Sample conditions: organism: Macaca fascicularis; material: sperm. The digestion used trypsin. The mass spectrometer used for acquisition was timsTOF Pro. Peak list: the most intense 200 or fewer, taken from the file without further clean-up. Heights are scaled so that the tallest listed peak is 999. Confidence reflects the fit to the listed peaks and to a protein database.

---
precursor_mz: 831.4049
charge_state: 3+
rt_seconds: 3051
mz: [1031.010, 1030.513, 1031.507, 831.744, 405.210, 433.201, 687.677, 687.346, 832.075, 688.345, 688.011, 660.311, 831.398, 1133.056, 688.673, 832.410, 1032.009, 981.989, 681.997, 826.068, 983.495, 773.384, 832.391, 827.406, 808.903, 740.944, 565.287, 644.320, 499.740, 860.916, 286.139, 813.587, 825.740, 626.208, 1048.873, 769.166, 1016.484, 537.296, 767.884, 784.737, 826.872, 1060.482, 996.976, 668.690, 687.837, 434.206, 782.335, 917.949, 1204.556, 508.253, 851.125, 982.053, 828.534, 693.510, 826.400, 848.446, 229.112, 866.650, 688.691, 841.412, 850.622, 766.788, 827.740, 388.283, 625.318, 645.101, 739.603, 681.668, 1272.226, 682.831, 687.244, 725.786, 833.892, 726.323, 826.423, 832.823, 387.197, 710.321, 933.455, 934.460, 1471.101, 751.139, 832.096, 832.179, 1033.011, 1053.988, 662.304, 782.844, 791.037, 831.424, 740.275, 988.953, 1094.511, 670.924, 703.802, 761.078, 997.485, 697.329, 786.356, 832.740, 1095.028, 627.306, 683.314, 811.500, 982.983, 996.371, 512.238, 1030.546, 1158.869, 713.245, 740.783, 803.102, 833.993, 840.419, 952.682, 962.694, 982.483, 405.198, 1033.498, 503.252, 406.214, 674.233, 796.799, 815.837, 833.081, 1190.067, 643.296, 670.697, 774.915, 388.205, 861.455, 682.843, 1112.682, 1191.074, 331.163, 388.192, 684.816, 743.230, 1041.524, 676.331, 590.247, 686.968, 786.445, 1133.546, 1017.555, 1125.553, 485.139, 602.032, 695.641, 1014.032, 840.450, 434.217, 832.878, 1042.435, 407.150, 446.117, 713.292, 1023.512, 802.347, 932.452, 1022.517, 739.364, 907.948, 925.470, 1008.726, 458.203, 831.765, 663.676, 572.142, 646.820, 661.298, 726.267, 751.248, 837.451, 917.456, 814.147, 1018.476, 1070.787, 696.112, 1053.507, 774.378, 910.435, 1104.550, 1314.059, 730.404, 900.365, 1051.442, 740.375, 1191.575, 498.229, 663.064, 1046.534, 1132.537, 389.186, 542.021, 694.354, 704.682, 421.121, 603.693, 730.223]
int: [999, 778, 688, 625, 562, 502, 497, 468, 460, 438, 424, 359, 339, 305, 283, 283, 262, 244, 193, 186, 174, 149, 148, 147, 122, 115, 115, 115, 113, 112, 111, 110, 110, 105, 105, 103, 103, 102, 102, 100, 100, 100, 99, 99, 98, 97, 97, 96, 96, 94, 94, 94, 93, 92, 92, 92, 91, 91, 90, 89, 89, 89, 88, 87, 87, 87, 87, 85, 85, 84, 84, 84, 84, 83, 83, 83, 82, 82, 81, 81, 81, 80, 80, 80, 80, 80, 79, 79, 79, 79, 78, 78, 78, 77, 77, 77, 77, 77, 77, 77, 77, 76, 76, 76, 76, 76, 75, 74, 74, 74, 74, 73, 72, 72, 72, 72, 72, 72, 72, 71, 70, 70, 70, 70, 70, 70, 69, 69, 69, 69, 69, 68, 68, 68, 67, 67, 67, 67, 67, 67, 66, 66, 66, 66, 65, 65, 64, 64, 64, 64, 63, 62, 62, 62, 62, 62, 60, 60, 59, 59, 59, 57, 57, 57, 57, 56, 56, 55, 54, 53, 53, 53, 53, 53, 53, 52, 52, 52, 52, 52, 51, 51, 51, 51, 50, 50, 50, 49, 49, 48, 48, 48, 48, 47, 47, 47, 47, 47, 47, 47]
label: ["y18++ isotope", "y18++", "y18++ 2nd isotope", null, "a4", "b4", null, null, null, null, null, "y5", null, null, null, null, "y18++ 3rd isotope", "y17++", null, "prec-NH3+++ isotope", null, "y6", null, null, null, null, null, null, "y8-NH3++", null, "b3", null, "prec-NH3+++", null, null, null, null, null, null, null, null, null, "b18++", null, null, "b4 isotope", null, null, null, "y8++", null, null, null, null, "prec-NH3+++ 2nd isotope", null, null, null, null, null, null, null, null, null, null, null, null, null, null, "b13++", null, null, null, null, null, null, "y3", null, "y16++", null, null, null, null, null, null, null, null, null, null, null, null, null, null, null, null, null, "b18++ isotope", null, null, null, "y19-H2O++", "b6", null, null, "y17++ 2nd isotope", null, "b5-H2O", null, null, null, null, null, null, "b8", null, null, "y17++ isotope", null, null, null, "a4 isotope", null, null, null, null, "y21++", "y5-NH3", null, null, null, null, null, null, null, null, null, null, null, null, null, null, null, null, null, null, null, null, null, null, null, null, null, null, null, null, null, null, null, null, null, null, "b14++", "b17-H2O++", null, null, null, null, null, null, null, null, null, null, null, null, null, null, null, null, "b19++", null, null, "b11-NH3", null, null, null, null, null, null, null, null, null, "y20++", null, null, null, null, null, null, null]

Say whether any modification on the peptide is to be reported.
Yes, namely carbamidomethylation on C18.

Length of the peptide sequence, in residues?
The peptide is 22 residues long.

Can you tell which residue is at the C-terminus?
The residue is arginine (R).

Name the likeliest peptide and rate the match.
LDGFPPGRPSPENLNQIC[Carbamidomethyl]LPDR, near certain, 99%

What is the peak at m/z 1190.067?
You are looking at y21++ at m/z 1190.067, which corresponds to the last 21 residues (DGFPPGRPSPENLNQICLPDR), charge 2+.

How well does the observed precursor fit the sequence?
The computed m/z is 831.4165; the error is therefore -14.0 ppm.

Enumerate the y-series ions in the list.
y3, y5, y6, y8, y16, y17, y18, y20 and y21.